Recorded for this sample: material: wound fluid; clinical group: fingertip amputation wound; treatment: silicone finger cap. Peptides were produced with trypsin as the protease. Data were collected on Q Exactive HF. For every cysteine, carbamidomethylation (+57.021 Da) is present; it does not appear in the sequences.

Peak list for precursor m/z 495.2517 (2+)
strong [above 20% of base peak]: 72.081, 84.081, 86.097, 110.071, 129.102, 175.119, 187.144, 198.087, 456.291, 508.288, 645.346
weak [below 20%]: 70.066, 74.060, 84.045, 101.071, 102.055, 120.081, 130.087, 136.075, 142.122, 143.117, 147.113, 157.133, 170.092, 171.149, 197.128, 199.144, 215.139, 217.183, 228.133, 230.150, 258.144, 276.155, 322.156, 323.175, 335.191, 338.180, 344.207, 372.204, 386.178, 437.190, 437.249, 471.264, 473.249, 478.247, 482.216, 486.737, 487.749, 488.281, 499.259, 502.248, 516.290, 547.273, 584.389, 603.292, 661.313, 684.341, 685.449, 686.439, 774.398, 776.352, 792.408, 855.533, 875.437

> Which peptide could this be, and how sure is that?
[Delta:H(2)C(2)]-GNFHAVYR (prob. 0.85) or something else (prob. 0.15)

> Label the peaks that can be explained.
| m/z | ion |
|---|---|
| 72.08 | imm. V |
| 198.09 | b2 |
| 508.29 | y4 |
| 110.07 | imm. H |
| 175.12 | y1 |
| 645.35 | y5 |
| 120.08 | imm. F |
| 84.05 | b1 |
| 136.08 | imm. Y |
| 437.25 | y3 |
| 170.09 | a2 |
| 338.18 | y2 |
| 792.41 | y6 |
| 323.18 | y5 2+ |
| 482.22 | b4 |
| 486.74 | parent-NH3 2+ |

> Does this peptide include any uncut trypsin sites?
Zero.